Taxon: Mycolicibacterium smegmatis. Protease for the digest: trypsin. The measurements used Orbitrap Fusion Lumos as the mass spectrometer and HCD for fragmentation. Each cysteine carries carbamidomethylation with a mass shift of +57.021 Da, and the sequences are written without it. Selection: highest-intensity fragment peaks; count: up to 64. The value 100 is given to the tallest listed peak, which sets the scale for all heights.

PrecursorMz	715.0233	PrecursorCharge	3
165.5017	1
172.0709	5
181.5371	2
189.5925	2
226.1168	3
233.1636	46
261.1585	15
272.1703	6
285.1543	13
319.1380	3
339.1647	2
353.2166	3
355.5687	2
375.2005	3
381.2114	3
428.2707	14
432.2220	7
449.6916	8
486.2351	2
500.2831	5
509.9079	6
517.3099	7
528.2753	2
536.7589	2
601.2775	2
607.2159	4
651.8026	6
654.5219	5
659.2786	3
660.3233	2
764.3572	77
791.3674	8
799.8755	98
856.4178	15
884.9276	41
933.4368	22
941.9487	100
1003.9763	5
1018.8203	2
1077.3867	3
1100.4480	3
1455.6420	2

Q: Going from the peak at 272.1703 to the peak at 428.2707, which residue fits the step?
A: Measured gap 156.1004 versus residue mass 156.1011: a match to arginine (R).

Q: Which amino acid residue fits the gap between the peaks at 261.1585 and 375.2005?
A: Measured gap 114.0420 versus residue mass 114.0429: a match to asparagine (N).

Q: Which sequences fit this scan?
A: FLNGIAPQTENSSSGPDRPR
Confidence in the match: 0.99
Other contenders: none close

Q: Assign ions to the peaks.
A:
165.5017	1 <unknown>
172.0709	5 <int NG>
181.5371	2 <unknown>
189.5925	2 <unknown>
226.1168	3 <int PQ>
233.1636	46 <a2>
261.1585	15 <b2>
272.1703	6 <y2>
285.1543	13 <int LNG>
319.1380	3 <unknown>
339.1647	2 <unknown>
353.2166	3 <unknown>
355.5687	2 <unknown>
375.2005	3 <b3>
381.2114	3 <unknown>
428.2707	14 <y3>
432.2220	7 <b4>
449.6916	8 <unknown>
486.2351	2 <unknown>
500.2831	5 <unknown>
509.9079	6 <unknown>
517.3099	7 <unknown>
528.2753	2 <b5-NH3>
536.7589	2 <y10²⁺>
601.2775	2 <y11²⁺>
607.2159	4 <unknown>
651.8026	6 <y12²⁺>
654.5219	5 <unknown>
659.2786	3 <unknown>
660.3233	2 <unknown>
764.3572	77 <y14²⁺>
791.3674	8 <y15-NH3²⁺>
799.8755	98 <y15²⁺>
856.4178	15 <y16²⁺>
884.9276	41 <y17²⁺>
933.4368	22 <y18-NH3²⁺>
941.9487	100 <y18²⁺>
1003.9763	5 <unknown>
1018.8203	2 <unknown>
1077.3867	3 <unknown>
1100.4480	3 <unknown>
1455.6420	2 <unknown>

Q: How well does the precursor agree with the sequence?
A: The m/z should be 715.0224 in theory, so the error is +1.2 ppm.

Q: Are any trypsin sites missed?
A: No missed sites.